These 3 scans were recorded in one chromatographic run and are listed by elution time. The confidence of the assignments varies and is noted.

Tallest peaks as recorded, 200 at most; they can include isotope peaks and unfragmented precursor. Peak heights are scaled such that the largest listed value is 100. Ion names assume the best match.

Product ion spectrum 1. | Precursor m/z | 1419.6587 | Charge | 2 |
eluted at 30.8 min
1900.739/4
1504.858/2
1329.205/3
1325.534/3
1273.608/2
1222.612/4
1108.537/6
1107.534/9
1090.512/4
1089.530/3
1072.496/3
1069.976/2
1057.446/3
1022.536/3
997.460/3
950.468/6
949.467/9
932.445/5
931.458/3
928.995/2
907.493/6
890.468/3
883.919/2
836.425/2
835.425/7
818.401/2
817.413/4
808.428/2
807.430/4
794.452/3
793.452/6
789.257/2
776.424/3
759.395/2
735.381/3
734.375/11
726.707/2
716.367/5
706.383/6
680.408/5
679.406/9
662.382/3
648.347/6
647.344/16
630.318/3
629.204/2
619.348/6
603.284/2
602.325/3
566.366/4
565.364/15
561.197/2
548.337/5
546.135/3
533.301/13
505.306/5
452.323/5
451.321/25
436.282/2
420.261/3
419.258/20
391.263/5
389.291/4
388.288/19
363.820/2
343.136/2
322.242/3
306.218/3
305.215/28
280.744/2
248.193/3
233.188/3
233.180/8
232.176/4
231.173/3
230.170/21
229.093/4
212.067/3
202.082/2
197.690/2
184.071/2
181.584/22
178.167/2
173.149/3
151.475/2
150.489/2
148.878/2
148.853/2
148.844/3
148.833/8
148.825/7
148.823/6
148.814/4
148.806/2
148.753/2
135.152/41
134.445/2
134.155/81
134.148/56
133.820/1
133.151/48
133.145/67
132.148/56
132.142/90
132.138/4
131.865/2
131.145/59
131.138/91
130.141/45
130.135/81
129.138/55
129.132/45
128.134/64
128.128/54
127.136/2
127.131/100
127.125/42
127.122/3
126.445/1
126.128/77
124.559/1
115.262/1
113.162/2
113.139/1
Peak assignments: 451.32: y1 +K[TMTpro], 565.36: y2 +N, 679.41: y3 +N, 793.45: y4 +N, 907.49: y5 +N, 1222.61: y8 +SNN, 419.26: b1 +[TMTpro]-N, 533.30: b2 +N, 647.34: b3 +N, 734.38: b4 +S, 835.43: b5 +T, 949.47: b6 +N, 1107.53: b8 +TG, 548.34: y2-17, 662.38: y3-17, 776.42: y4-17, 890.47: y5-17, 630.32: b3-17, 716.37: b4-18, 817.41: b5-18, 818.40: b5-17, 931.46: b6-18, 932.45: b6-17, 1089.53: b8-18, 1090.51: b8-17, 391.26: a1, 505.31: a2, 619.35: a3, 706.38: a4, 807.43: a5, 184.07: internal-NS-18, 202.08: internal-NS, 229.09: internal-NN, 343.14: internal-NNN, 305.22: whole tag, 126.13: reporter ion, 127.12: reporter ion, 127.13: reporter ion, 127.13: reporter ion, 127.14: reporter ion, 128.13: reporter ion, 128.13: reporter ion, 129.13: reporter ion, 129.14: reporter ion, 130.14: reporter ion, 130.14: reporter ion, 131.14: reporter ion, 131.15: reporter ion, 132.14: reporter ion, 132.14: reporter ion, 132.15: reporter ion, 133.15: reporter ion, 133.15: reporter ion, 134.15: reporter ion, 134.16: reporter ion, 135.15: reporter ion, 306.22: whole tag iso1, 420.26: b1 iso1, 452.32: y1 iso1, 566.37: y2 iso1, 648.35: b3 iso1, 680.41: y3 iso1, 735.38: b4 iso1, 794.45: y4 iso1, 808.43: a5 iso1, 836.43: b5 iso1, 950.47: b6 iso1, 1108.54: b8 iso1
Candidate sequences:
- [TMTpro]-NNNSTNTGINNS[Phospho]SNNNNNNK[TMTpro] isolated at M+1 | 0.90
Theoretical neutral mass: 2836.2982 Da | Backbone bonds with an ion: 13 of 19 | Observed mass: 2837.303 Da (M+1 peak)

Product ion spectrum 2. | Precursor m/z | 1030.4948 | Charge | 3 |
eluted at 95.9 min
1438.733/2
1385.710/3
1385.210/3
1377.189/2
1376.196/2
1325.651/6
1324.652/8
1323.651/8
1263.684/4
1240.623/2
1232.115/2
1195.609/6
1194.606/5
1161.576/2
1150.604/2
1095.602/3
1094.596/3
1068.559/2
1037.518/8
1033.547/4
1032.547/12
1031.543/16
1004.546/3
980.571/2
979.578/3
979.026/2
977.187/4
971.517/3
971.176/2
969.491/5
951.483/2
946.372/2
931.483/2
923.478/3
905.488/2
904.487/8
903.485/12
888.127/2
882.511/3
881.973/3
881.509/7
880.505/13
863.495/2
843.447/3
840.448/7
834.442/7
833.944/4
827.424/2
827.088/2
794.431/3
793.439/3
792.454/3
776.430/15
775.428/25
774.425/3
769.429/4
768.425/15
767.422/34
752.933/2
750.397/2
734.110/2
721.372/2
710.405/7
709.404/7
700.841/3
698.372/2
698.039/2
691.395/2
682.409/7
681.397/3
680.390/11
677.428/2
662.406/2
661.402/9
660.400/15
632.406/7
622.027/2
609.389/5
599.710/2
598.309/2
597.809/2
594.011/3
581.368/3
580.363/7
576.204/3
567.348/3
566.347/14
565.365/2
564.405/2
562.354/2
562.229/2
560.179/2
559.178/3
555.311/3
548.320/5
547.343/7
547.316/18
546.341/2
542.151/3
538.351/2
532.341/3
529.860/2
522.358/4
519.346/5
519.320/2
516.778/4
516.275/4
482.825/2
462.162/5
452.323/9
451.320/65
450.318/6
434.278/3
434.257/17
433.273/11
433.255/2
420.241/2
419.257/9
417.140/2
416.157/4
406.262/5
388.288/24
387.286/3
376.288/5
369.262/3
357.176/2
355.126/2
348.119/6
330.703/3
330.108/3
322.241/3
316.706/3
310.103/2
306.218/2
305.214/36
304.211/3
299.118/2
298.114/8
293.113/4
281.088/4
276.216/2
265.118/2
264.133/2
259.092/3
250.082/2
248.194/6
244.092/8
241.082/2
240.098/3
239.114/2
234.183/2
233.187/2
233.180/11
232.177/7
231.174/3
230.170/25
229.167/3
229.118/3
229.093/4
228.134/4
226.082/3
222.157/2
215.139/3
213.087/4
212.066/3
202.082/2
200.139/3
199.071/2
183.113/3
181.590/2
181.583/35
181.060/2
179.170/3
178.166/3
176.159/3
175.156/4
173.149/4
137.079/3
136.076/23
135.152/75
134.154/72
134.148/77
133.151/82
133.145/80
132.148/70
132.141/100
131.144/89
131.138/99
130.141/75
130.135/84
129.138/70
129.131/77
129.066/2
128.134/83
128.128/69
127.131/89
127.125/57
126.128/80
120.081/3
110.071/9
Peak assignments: 451.32: y1 +K[TMTpro], 566.35: y2 +D, 680.39: y3 +N, 767.42: y4 +S, 880.51: y5 +I, 979.58: y6 +V, 1094.60: y7 +D, 433.27: b1 +[TMTpro]-Q, 547.32: b2 +N, 660.40: b3 +I, 775.43: b4 +D, 903.49: b5 +Q, 1194.61: b7 +QY, 1323.65: b8 +E, 750.40: y4-17, 519.32: a2, 632.41: a3, 357.18: internal-IDQ, 136.08: imm. Y, 305.21: whole tag, 126.13: reporter ion, 127.13: reporter ion, 127.13: reporter ion, 128.13: reporter ion, 128.13: reporter ion, 129.13: reporter ion, 129.14: reporter ion, 130.14: reporter ion, 130.14: reporter ion, 131.14: reporter ion, 131.14: reporter ion, 132.14: reporter ion, 132.15: reporter ion, 133.15: reporter ion, 133.15: reporter ion, 134.15: reporter ion, 134.15: reporter ion, 135.15: reporter ion, 137.08: imm. Y iso1, 306.22: whole tag iso1, 434.28: b1 iso1, 452.32: y1 iso1, 548.32: b2 iso1, 567.35: y2 iso1, 661.40: b3 iso1, 662.41: b3 iso2, 681.40: y3 iso1, 768.43: y4 iso1, 769.43: y4 iso2, 776.43: b4 iso1, 881.51: y5 iso1, 882.51: y5 iso2, 904.49: b5 iso1, 905.49: b5 iso2, 1095.60: y7 iso1, 1195.61: b7 iso1, 1324.65: b8 iso1, 1325.65: b8 iso2
Candidate sequences:
- [TMTpro]-QNIDQQYEINNS[Phospho]YDVISNDK[TMTpro] isolated at M+1 | 0.40
- [TMTpro]-QNIDQQYEINNSY[Phospho]DVISNDK[TMTpro] isolated at M+1 | 0.35
- [TMTpro]-QNIDQQYEINN[Deamidated]S[Phospho]YDVISNDK[TMTpro] | 0.10
- [TMTpro]-QNIDQQYEIN[Deamidated]NS[Phospho]YDVISNDK[TMTpro] | 0.10
Observed mass: 3088.463 Da (M+1 peak)

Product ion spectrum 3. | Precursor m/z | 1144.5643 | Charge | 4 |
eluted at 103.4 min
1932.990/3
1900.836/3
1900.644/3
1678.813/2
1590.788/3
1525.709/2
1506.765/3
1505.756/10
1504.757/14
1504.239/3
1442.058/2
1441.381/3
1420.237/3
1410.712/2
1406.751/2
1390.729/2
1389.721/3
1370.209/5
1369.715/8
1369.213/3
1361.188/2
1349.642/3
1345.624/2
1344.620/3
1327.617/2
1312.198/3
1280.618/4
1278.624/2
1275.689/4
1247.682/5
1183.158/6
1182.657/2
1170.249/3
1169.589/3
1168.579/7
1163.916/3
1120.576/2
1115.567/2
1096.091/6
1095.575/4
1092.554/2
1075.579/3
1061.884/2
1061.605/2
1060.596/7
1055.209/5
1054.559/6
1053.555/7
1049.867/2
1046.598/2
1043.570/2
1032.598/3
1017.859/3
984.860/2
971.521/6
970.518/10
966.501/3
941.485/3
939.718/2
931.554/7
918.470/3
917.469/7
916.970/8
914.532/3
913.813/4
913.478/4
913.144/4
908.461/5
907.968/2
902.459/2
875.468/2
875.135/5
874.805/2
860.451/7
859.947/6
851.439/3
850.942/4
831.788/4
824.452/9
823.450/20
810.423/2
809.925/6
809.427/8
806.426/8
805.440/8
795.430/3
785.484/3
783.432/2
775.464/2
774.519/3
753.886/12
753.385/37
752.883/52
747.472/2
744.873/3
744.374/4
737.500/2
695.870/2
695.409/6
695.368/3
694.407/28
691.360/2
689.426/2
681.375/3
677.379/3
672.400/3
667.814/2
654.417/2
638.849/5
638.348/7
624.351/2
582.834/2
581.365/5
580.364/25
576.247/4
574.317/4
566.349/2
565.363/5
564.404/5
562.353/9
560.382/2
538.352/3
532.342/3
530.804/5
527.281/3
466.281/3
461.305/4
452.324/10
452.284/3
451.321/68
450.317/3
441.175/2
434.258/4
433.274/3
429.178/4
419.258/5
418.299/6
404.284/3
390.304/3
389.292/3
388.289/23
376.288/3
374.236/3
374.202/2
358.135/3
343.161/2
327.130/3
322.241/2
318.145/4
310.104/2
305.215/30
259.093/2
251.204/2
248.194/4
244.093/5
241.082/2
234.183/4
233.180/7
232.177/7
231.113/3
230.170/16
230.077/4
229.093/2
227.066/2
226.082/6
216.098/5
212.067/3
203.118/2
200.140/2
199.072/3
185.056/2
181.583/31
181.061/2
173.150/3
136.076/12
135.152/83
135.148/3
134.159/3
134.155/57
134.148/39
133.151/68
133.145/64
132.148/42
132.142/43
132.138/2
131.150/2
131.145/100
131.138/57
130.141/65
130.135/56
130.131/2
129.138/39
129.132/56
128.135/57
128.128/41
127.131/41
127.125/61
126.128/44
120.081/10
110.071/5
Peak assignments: 451.32: y1 +K[TMTpro], 580.36: y2 +E, 694.41: y3 +N, 823.45: y4 +E, 970.52: y5 +F, 404.28: b1 +[TMTpro]-V, 560.38: b2 +R, 689.43: b3 +E, 931.55: b5 +IE, 466.28: b5(2+), 1060.60: b6 +E, 530.80: b6(2+), 574.32: b7(2+) +S, 1275.69: b8 +Q, 638.35: b8(2+), 1389.72: b9 +N, 695.37: b9(2+), 1504.76: b10 +D, 752.88: b10(2+), 809.43: b11(2+) +I, 859.95: b12(2+) +T, 916.97: b13(2+) +N, 966.50: b14(2+) +V, 1182.66: b15(2+) +K[TMTpro], 831.79: b16(3+) +E, 874.81: b17(3+) +E, 1369.21: b18(2+) +D, 913.14: b18(3+), 562.35: y2-18, 677.38: y3-17, 805.44: y4-18, 806.43: y4-17, 1053.56: y6-98, 527.28: y6-98(2+), 1168.58: y7-98, 1525.71: y10-98, 672.40: b3-17, 785.48: b4-17, 914.53: b5-17, 1043.57: b6-17, 744.37: b10-17(2+), 850.94: b12-18(2+), 907.97: b13-18(2+), 908.46: b13-17(2+), 376.29: a1, 1032.60: a6, 216.10: internal-SQ, 230.08: internal-ND, 241.08: internal-EE-18, 244.09: internal-QD, 259.09: internal-EE, 343.16: internal-NDI, 358.14: internal-QND, 747.47: internal-TNVK[TMTpro], 775.46: internal-NVK[TMTpro]E, 120.08: imm. F, 305.22: whole tag, 126.13: reporter ion, 127.13: reporter ion, 127.13: reporter ion, 128.13: reporter ion, 128.14: reporter ion, 129.13: reporter ion, 129.14: reporter ion, 130.13: reporter ion, 130.14: reporter ion, 130.14: reporter ion, 131.14: reporter ion, 131.15: reporter ion, 131.15: reporter ion, 132.14: reporter ion, 132.14: reporter ion, 132.15: reporter ion, 133.15: reporter ion, 133.15: reporter ion, 134.15: reporter ion, 134.16: reporter ion, 134.16: reporter ion, 135.15: reporter ion, 135.15: reporter ion, 452.32: y1 iso1, 581.37: y2 iso1, 638.85: b8(2+) iso1, 695.41: y3 iso1, 695.87: b9(2+) iso1, 744.87: b10-17(2+) iso1, 753.39: b10(2+) iso1, 753.89: b10(2+) iso2, 809.93: b11(2+) iso1, 810.42: b11(2+) iso2, 824.45: y4 iso1, 851.44: b12-18(2+) iso1, 860.45: b12(2+) iso1, 875.14: b17(3+) iso1, 875.47: b17(3+) iso2, 913.48: b18(3+) iso1, 913.81: b18(3+) iso2, 917.47: b13(2+) iso1, 971.52: y5 iso1, 1054.56: y6-98 iso1, 1061.61: b6 iso1, 1169.59: y7-98 iso1, 1183.16: b15(2+) iso1, 1369.72: b18(2+) iso1, 1370.21: b18(2+) iso2, 1390.73: b9 iso1, 1505.76: b10 iso1, 1506.77: b10 iso2
Candidate sequences:
- [TMTpro]-VREIEESQNDITNVK[TMTpro]EEDTIDNQDT[Phospho]FENEK[TMTpro] isolated at M+1 | 0.90
Theoretical neutral mass: 4573.2167 Da | Backbone bonds with an ion: 22 of 29 | Observed mass: 4574.228 Da (M+1 peak)

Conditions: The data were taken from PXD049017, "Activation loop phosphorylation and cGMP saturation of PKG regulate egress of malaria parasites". Derived from Plasmodium falciparum 3D7. The study examines how stimulation loop phosphorylation (T695) and cGMP binding regulate the Plasmodium falciparum cGMP-dependent protein kinase PKG during egress. Schizonts from a PKG-GFP control line and rapamycin-treated T695A and T695E mutant lines were synchronised with compound 2, released for 15 minutes, and profiled by TMTpro 18-plex phosphoproteomics. All conditions are mixed in each run. Sample conditions: strain: 3D7; material: schizonts; treatment: compound 2 for 2 h then washout for 15 min; extract: phosphopeptides (SMOAC TiO2 and Fe-NTA), high pH reversed-phase fraction; tmt mix: PKG-GFP control, pkg T695A and pkg T695E lines (rapamycin treated), 3 biological x 2 technical replicates; fraction: 4. Protease: trypsin. The measurements used Orbitrap Eclipse as the mass spectrometer and HCD for fragmentation.